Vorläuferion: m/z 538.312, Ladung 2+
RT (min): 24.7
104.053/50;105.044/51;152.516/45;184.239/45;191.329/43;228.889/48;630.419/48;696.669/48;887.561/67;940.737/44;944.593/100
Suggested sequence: MGSGIVLLGTK
Confidence: highly likely
Competing matches: none found
Matched intensity: 45%
Bonds covered: 3 of 10
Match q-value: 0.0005
Observed mass: 1074.609 Da
Order not shown by the fragments: S3-I5, V6-K11
Ion assignments:
- imm(M), 104.053
- y6, 630.419
- y9, 887.561
- y10, 944.593

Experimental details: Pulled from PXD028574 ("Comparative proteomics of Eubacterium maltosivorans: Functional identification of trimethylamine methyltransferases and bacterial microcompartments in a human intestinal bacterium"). The sample originates from Eubacterium maltosivorans. Conditions of this sample: material: cells; medium: basal medium with 2.5 g/L peptone and 2.5 g/L yeast extract; treatment: carnitine; dose: 20 mM; time: late exponential phase. Enzyme: trypsin. Instrument: Orbitrap Exploris 480 (fragmentation by HCD).